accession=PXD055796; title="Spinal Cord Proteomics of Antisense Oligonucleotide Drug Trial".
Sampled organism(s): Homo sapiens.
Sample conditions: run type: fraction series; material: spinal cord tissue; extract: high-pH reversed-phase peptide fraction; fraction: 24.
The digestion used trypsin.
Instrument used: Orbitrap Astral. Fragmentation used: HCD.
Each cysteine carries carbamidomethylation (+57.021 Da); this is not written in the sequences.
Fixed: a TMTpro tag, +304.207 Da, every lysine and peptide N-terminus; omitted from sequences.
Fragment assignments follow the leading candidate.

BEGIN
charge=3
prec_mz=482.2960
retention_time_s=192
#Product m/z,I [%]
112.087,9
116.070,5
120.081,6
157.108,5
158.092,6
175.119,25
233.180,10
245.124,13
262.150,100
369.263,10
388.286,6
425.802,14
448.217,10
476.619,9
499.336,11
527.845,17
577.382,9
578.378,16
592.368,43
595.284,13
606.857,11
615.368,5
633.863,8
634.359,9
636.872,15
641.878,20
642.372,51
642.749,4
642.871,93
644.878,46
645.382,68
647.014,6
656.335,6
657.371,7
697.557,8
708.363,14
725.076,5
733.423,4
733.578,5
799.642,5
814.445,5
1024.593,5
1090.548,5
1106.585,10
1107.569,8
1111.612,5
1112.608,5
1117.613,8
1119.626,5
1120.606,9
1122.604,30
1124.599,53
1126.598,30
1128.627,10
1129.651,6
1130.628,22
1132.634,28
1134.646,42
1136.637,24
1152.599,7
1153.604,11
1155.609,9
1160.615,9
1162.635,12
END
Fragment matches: [(175.119, "y1 +R"), (262.150, "y2 +S"), (448.217, "y4 +GE"), (595.284, "y5 +F"), (708.363, "y6 +L"), (369.263, "b1++ +K"), (425.802, "b2++ +L"), (499.336, "b3++ +F"), (527.845, "b4++ +G"), (592.368, "b5++ +E"), (157.108, "y1-H2O"), (158.092, "y1-NH3"), (245.124, "y2-NH3"), (476.619, "precursor-NH3+++"), (112.087, "imm. R-NH3"), (120.081, "imm. F")]
Proposed peptide: KLFGESR
Estimated confidence: 0.99
Modified residues: only the fixed ones
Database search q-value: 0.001
Source protein: Laminin subunit alpha-2 (LAMA2, P24043)
Position in protein: 1756-1762
Taxon: Homo sapiens
Measured neutral mass: 1443.866 Da
Residues whose order the peaks leave open: none